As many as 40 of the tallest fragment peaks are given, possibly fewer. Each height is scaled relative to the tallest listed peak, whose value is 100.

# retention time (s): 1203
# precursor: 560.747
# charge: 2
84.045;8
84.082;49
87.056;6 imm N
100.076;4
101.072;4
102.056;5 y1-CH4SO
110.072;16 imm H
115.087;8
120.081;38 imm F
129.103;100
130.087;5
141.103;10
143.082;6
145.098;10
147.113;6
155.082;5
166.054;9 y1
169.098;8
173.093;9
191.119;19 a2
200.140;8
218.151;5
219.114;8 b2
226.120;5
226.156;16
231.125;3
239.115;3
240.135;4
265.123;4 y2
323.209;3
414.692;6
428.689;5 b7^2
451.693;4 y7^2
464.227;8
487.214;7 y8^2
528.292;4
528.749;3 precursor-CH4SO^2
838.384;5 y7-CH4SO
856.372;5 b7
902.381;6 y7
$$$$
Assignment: FANDDRHVM[+15.9949] (98%)
Modified residues: oxidation on M9 | Formula: C46H69N15O16S | Bonds covered: 4 of 8 | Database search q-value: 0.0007 | From protein: Spermatid perinuclear RNA-binding protein (STRBP, Q96SI9) | Position in protein: 7-15 | Observed mass: 1119.479 Da

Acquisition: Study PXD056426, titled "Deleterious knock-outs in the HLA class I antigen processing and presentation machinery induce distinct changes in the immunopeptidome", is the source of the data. Derived from Homo sapiens. Experimental condition: strain: HAP1; material: cultured cells; extract: HLA class I immunopeptides (W6/32 immunoprecipitation). These peptides were analyzed without prior protease digestion. Instrument = Q Exactive HF; fragmentation = HCD.